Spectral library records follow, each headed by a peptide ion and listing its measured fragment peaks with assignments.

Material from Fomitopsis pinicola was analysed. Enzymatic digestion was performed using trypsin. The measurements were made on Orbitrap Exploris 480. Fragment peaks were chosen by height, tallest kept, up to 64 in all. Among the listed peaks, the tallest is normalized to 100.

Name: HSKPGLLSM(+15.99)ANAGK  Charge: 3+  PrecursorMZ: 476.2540
120.08 | 6; 129.10 | 61 y1-H2O; 130.09 | 21 y1-NH3; 143.12 | 7; 147.11 | 34 y1; 155.08 | 7; 156.08 | 6; 157.13 | 6; 173.13 | 6; 175.12 | 11;
186.12 | 10 y2-H2O; 199.18 | 6; 204.14 | 27 y2; 225.10 | 28 b2; 226.54 | 30; 226.57 | 15; 235.08 | 9; 268.17 | 14; 269.13 | 5; 275.17 | 20 y3;
287.68 | 20; 296.68 | 100; 301.67 | 7 b6-H2O^2; 308.95 | 13; 310.68 | 31 b6^2; 330.72 | 8; 343.86 | 7; 344.22 | 10; 344.72 | 7; 353.18 | 6;
353.23 | 83; 358.22 | 8 b7-H2O^2; 363.53 | 5; 372.19 | 8 y4-NH3; 389.21 | 12 y4; 397.24 | 6; 401.74 | 5 b8-H2O^2; 410.74 | 7 b8^2; 448.92 | 10; 449.25 | 7;
454.92 | 27 p-CH4SO^3; 459.22 | 6; 460.25 | 33 y5; 470.92 | 6; 484.76 | 6; 505.78 | 6; 507.27 | 6 b5; 511.28 | 6; 517.27 | 5; 537.78 | 7 y11^2;
543.29 | 16 y6-CH4SO; 562.80 | 6; 568.39 | 7; 576.79 | 7 b11^2; 584.33 | 7; 602.33 | 11; 607.29 | 16 y6; 612.31 | 6 b12^2; 620.35 | 19 b6; 630.32 | 59 y7-CH4SO;
694.32 | 48 y7; 715.42 | 6 b7-H2O; 743.41 | 15 y8-CH4SO; 807.41 | 18 y8
Conf.: 0.99

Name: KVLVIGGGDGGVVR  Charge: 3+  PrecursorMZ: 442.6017
120.08 | 25; 125.77 | 5; 129.10 | 31; 130.09 | 6; 136.07 | 12; 141.10 | 7; 147.11 | 5; 157.13 | 45; 172.07 | 7 int(GGG); 174.22 | 5;
175.12 | 34 y1; 183.15 | 10; 184.85 | 5; 185.13 | 9; 197.17 | 8; 199.18 | 26; 200.17 | 6 a2; 221.13 | 11; 226.54 | 100; 226.57 | 21;
233.16 | 14; 261.15 | 12; 272.17 | 9; 274.19 | 19 y2; 285.16 | 12 int(IGGG); 287.10 | 9 int(GGGD); 293.68 | 52; 299.17 | 6; 306.15 | 5; 351.19 | 8;
373.26 | 11 y3; 374.24 | 10; 412.33 | 9; 430.28 | 17 y4; 440.32 | 34 b4; 473.30 | 6; 487.30 | 39 y5; 511.33 | 6; 553.40 | 8 b5; 559.32 | 13;
569.31 | 9; 586.33 | 8; 602.32 | 7 y6; 623.31 | 10; 637.33 | 8; 641.34 | 10 y7-H2O; 658.39 | 27; 659.36 | 12; 684.34 | 25; 701.36 | 19;
714.43 | 10; 716.37 | 7 y8; 755.37 | 9 y9-H2O; 771.47 | 11; 773.39 | 27 y9; 1240.68 | 6
Conf.: 0.99